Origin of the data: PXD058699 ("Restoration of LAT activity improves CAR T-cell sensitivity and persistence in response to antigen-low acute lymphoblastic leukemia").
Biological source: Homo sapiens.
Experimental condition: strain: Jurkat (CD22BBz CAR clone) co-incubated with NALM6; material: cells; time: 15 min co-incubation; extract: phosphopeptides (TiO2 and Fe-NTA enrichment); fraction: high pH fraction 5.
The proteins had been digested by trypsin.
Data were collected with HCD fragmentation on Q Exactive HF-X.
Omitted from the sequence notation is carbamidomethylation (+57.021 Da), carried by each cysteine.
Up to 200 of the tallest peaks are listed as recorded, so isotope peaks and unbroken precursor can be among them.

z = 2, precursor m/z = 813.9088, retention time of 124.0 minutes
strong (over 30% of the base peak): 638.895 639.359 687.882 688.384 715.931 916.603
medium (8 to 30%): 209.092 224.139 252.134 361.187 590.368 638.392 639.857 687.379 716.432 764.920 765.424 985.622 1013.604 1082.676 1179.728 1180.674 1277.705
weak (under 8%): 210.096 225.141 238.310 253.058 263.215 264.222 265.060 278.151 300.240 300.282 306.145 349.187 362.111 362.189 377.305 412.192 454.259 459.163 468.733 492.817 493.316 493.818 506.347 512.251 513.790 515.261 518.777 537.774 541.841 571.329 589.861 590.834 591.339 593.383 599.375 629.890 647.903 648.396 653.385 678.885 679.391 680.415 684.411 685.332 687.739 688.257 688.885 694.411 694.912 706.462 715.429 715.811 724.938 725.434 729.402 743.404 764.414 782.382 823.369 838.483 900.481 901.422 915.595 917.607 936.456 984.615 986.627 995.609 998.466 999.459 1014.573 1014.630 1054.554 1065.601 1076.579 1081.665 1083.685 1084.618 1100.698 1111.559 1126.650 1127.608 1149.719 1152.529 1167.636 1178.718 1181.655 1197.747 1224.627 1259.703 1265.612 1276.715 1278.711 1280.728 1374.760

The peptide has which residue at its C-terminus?
K = lysine.

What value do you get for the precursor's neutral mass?
1625.803 Da, where the mass equals 2 times (m/z − 1.00728).

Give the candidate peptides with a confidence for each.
{"AT(+79.97)PPPS(+79.97)PLLSELLK(+4.03)": "99%"}

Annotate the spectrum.
| m/z | ion |
|---|---|
| 252.13 | b3-H3PO4 |
| 253.06 | b2 |
| 264.22 | y2 |
| 265.06 | int. PS(+79.97) |
| 349.19 | b4-H3PO4 |
| 362.11 | int. PPS(+79.97) |
| 377.31 | y3 |
| 459.16 | int. PPPS(+79.97) |
| 493.32 | y9-H3PO4++ |
| 493.82 | y9-H3PO4++ iso1 |
| 506.35 | y4 |
| 541.84 | y10-H3PO4++ |
| 590.37 | y11-H3PO4++ |
| 590.83 | y10++ |
| 591.34 | y10++ iso1 |
| 593.38 | y5 |
| 638.90 | y12-H3PO4++ |
| 639.36 | y11++ |
| 639.86 | y11++ iso1 |
| 653.39 | int. PLLSEL |
| 678.89 | y12-H2O++ |
| 679.39 | y12-H2O++ iso1 |
| 685.33 | int. PPS(+79.97)PLL |
| 687.88 | y12++ |
| 688.38 | y12++ iso1 |
| 688.89 | y12++ iso2 |
| 706.46 | y6 |
| 729.40 | y13-H3PO4++ |
| 764.92 | precursor-H3PO4++ |
| 765.42 | precursor-H3PO4++ iso1 |
| 823.37 | b8-H3PO4 |
| 916.60 | y8 |
| 917.61 | y8 iso1 |
| 936.46 | b9-H3PO4 |
| 985.62 | y9-H3PO4 |
| 986.63 | y9-H3PO4 iso1 |
| 1065.60 | y9-H2O |
| 1082.68 | y10-H3PO4 |
| 1083.69 | y10-H3PO4 iso1 |
| 1152.53 | b11-H3PO4 |
| 1179.73 | y11-H3PO4 |
| 1259.70 | y11-H2O |
| 1265.61 | b12-H3PO4 |
| 1277.71 | y11 |
| 1278.71 | y11 iso1 |
| 1374.76 | y12 |

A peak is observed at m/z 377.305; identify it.
The signal at m/z 377.305 is annotated y3: the last 3 residues (LLK), charge 1+.

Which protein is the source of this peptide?
Isoform 2 of Bromodomain-containing protein 8 (BRD8, Q9H0E9-2), residues 263 to 276 (shared; other genes: 2).

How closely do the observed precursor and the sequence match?
The theoretical value, m/z 813.9083, yields a relative error of +0.6 ppm.

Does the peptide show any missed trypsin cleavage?
None.